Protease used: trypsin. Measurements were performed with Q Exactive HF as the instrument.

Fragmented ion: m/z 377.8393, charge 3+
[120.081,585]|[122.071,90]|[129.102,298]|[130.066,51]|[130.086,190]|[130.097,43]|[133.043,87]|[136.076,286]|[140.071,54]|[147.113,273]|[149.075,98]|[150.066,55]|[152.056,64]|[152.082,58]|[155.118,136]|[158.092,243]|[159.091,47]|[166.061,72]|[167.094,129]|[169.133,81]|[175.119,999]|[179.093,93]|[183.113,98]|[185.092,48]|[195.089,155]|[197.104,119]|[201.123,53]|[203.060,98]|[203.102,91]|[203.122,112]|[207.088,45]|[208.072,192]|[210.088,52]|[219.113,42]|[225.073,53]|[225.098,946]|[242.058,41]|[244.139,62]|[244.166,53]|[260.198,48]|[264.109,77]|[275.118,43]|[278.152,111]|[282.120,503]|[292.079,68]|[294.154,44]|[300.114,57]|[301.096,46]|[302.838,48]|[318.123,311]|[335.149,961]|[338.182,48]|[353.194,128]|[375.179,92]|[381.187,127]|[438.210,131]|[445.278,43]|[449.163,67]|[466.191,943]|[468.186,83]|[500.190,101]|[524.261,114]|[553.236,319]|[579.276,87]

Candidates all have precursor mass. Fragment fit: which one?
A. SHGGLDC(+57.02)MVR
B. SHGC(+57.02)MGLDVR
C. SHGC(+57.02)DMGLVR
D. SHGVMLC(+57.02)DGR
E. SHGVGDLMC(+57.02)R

The peptide is SHGVGDLMC(+57.02)R (E).

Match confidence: confident
Fragment ions: y1 175.119, y2 335.149, y3 466.191, y4 579.276, b2 225.098, b3 282.120, b4 381.187, b5 438.210, b6 553.236, y1-NH3 158.092, y2-NH3 318.123, y3-NH3 449.163, b2-H2O 207.088, b3-H2O 264.109, a2 197.104, a4 353.194, int HG-CO 167.094, int HG 195.089, int MC(+57.02) 292.079, int HGV 294.154, imm(C(cam)) 133.043